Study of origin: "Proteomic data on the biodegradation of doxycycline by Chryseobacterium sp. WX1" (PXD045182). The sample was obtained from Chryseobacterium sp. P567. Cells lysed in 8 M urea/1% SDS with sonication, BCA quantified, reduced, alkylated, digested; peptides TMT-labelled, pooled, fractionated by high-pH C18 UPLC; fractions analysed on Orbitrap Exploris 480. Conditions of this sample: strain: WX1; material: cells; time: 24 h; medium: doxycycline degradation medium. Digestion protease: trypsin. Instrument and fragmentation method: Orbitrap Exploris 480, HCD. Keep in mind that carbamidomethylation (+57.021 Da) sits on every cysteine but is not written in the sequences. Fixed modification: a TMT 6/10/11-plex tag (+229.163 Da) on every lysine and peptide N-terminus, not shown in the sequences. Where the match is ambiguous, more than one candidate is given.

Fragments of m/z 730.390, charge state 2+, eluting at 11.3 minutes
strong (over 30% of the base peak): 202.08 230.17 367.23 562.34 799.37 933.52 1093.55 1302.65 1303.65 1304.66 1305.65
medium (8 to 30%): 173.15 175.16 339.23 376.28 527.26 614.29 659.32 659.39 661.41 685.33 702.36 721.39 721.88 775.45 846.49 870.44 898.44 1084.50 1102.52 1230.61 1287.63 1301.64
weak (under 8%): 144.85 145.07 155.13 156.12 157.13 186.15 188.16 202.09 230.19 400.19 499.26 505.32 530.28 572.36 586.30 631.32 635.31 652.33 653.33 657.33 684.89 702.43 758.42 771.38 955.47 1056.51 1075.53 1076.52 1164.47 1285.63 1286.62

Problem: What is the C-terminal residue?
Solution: Residue: lysine (K).

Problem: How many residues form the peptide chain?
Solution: Peptide length = 9 residues.

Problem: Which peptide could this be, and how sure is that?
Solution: HCSANVGEK (very high, 99%)

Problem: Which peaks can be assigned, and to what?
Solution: {"intact tag": 230.17, "y8": 1093.55, "y3": 562.34, "b1": 367.23, "b5": 799.37, "y7": 933.52, "y1": 376.28, "b6": 898.44, "y4": 661.41, "b2": 527.26, "y5": 775.45, "precursor-NH3(2+)": 721.88, "a1": 339.23, "b8": 1084.50, "b3": 614.29, "y6": 846.49, "precursor-H2O(2+)": 721.39, "b4": 685.33, "a6": 870.44, "b7": 955.47, "a2": 499.26, "y2": 505.32, "a8": 1056.51, "a3": 586.30, "y8-NH3": 1076.52, "y5-NH3": 758.42, "a4": 657.33, "a5": 771.38, "b5(2+)": 400.19}